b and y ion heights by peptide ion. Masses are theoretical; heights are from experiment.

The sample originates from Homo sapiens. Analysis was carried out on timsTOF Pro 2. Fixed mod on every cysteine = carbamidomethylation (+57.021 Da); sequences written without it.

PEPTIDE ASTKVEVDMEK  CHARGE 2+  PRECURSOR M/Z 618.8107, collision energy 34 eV
388.22/98 = b4
407.20/69 = y3
487.29/46 = b5
522.22/27 = y4
621.29/100 = y5
715.40/45 = b7
750.33/53 = y6
830.43/57 = b8
849.40/37 = y7
977.50/23 = y8

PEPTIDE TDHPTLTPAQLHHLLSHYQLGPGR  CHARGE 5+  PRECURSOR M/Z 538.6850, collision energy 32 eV
276.62/100 = b5++
329.19/23 = y3
354.14/32 = b3
386.21/86 = y4
451.19/9 = b4
464.24/46 = y8++
499.30/11 = y5
507.76/10 = y9++
552.24/9 = b5
588.31/9 = b11++
620.84/21 = y11++
627.36/32 = y6
665.33/26 = b6
689.37/25 = y12++
725.37/10 = b13++
757.90/25 = y13++
766.37/47 = b7
790.42/59 = y7
927.48/24 = y8
950.49/27 = b17++
1014.51/10 = y9
1127.60/29 = y10
1240.68/49 = y11
1377.74/43 = y12
1514.80/20 = y13

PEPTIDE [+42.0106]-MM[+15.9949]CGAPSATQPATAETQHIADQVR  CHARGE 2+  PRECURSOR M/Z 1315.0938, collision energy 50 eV
402.25/100 = y3
609.18/36 = b5
1093.41/19 = b10
1362.55/66 = b13
1368.69/45 = y12
1536.78/50 = y14

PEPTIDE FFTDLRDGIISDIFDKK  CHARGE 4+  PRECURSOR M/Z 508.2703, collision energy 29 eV
275.21/100 = y2
537.30/92 = y4
633.33/16 = b11++
650.39/21 = y5
852.45/73 = y7
895.43/52 = b7
965.53/18 = y8
1065.54/92 = b9

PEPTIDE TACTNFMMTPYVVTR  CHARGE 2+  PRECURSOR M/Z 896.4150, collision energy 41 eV
474.30/41 = y4
548.21/32 = b5
695.28/11 = b6
734.42/100 = y6
826.32/22 = b7
835.47/8 = y7
966.51/45 = y8
1058.41/10 = b9
1097.55/9 = y9
1244.62/8 = y10
1358.66/8 = y11
1459.71/8 = y12

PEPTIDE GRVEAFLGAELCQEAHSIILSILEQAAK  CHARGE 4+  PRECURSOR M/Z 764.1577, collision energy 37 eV
442.24/100 = b4
515.77/40 = b10++
546.29/15 = y5
652.33/54 = b12++
659.37/56 = y6
660.35/15 = b6
773.43/14 = b7
830.45/14 = b8
859.49/74 = y8
901.49/47 = b9
928.44/88 = b17++
956.00/48 = y17++
972.57/27 = y9
984.98/60 = b18++
1030.53/84 = b10
1041.53/30 = b19++
1098.07/32 = b20++
1141.10/25 = y21++
1141.58/38 = b21++